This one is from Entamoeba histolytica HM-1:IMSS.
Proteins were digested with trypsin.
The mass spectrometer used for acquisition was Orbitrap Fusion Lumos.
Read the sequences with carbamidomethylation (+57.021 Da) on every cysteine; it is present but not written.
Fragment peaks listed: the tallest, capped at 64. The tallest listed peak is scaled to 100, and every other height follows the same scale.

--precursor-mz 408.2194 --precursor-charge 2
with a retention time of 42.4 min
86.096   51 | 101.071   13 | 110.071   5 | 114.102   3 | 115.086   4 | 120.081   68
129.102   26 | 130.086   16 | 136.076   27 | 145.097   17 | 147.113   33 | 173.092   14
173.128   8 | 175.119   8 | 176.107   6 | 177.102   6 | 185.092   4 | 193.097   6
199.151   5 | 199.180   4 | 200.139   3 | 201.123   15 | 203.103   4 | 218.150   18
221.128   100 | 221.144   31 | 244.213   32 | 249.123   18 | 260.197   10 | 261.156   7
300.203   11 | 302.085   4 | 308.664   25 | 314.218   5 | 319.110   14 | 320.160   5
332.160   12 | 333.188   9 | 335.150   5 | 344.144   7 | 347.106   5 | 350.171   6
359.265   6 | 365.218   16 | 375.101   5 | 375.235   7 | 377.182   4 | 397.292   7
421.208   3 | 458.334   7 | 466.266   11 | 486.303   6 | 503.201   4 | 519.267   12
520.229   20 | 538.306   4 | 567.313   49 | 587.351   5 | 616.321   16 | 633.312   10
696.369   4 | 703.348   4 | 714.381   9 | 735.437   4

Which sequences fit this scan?
TFTTFAK 99%

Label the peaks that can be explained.
221.128 (a2); 120.081 (immonium F); 567.313 (y5); 147.113 (y1); 129.102 (y1-H2O); 249.123 (b2); 218.150 (y2); 365.218 (y3); 130.086 (y1-NH3); 201.123 (y2-NH3); 332.160 (b3-H2O); 466.266 (y4); 714.381 (y6); 350.171 (b3); 320.160 (int. TFA); 185.092 (int. TT-H2O); 696.369 (y6-H2O); 203.103 (int. TT); 200.139 (y2-H2O); 421.208 (int. TTFA)

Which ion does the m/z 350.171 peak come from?
Assignment for m/z 350.171: b3, i.e. the first 3 residues (TFT), charge 1+.

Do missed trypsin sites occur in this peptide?
Missed cleavages: none.

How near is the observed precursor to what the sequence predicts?
The error is +2.1 ppm relative to the theoretical m/z of 408.2185.

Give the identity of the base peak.
m/z 221.128 is identified as a2, representing the first 2 residues (TF), charge 1+, minus CO.